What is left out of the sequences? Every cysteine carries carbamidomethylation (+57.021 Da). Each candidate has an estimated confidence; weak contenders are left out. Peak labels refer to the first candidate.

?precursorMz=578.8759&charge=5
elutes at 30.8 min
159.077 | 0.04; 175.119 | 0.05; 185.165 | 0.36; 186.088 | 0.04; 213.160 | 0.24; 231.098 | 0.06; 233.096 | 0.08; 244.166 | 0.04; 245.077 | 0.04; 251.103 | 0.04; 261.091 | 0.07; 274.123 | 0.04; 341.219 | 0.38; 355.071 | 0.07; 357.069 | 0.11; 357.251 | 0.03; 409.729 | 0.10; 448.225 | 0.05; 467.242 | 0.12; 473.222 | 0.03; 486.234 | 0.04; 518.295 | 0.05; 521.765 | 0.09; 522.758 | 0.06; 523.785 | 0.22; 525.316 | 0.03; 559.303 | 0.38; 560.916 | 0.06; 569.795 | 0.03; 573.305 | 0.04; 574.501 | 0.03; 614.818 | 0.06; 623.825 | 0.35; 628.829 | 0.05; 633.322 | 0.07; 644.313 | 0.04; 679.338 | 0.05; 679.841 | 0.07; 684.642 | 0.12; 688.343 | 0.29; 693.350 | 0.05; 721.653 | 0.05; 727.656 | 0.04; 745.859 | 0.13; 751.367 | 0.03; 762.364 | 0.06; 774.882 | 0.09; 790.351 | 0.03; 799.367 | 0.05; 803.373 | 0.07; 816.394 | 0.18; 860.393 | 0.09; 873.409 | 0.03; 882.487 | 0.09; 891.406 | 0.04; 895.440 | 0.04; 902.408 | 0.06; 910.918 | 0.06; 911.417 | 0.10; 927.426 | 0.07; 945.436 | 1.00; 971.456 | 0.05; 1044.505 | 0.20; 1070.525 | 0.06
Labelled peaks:
  559.303 y9++
  623.825 y10++
  688.343 y11++
  523.785 y8++
  745.859 y12++
  467.242 y7++
  409.729 y6++
  911.417 y15++ isotope
  860.393 y14++
  803.373 y13++
  679.841 y11-H2O++ isotope
  614.818 y10-H2O++
  902.408 y15-NH3++
  910.918 y15++
  1070.525 b11
  175.119 y1
  679.338 y11-H2O++
  971.456 b10
  159.077 b2
  486.234 b10++
  644.313 b7
  873.409 y23+++
Ranking: {"ASNGSARPETVTNDDEEALDEETKRR": 0.99}
Molecular formula: C114H188N38O50; Monoisotopic mass: 2889.3336 Da; Precursor error: +3.3 ppm; Bonds covered: 15 of 25; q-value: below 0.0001; Neutral mass: 2889.343 Da
Probable second peptide in the scan: IVEQDTMPPK, 2+, precursor 579.30. Ions: b2 213.160, y2 244.166, y3 341.219, y5 573.305, y7 816.394, y8 945.436, y9 1044.505

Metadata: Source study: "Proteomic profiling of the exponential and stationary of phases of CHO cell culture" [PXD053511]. The sample derives from Cricetulus griseus. Sample details: strain: CHO-K1GS (non-antibody producing); material: cell pellet; medium: CD FortiCHO with 4 mM L-glutamine; treatment: cycloheximide before harvest; dose: 100 µg/ml for 5 min; time: 96 h (exponential phase). Enzyme: trypsin. Spectra were recorded on Orbitrap Eclipse using HCD fragmentation.